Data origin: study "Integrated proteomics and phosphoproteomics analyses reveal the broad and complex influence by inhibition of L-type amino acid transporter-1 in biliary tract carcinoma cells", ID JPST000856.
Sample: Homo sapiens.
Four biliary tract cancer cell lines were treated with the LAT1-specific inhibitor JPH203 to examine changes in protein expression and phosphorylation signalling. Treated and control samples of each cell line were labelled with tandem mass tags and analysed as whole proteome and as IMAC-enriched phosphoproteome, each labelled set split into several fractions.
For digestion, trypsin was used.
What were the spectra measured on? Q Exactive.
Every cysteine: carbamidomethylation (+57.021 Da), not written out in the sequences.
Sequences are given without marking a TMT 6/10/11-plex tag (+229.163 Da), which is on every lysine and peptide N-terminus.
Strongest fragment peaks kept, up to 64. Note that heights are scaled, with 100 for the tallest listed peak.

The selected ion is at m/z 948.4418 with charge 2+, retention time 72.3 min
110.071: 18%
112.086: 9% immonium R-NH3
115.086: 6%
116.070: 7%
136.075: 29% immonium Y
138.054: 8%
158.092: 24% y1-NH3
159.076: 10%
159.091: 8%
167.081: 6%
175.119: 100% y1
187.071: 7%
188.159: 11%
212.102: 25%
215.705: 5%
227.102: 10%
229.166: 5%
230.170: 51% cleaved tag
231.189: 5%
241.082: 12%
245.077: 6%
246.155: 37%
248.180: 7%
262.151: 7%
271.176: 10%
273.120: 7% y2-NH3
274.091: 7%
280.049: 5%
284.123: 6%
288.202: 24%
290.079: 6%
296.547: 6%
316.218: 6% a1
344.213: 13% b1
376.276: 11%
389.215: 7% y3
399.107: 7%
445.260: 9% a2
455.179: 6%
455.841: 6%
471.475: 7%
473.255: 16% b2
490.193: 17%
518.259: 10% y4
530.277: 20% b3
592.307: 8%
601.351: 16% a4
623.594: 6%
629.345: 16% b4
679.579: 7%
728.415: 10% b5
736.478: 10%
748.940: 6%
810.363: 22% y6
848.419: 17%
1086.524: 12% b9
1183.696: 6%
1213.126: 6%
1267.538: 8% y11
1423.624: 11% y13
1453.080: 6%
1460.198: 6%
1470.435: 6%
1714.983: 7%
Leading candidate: NEGVVGGEDYEEVDR
Confidence: almost certain, 99%
Molecular formula: C76[13C]4H123N20[15N]O32; Precursor error: -3.0 ppm; Matched intensity: 49%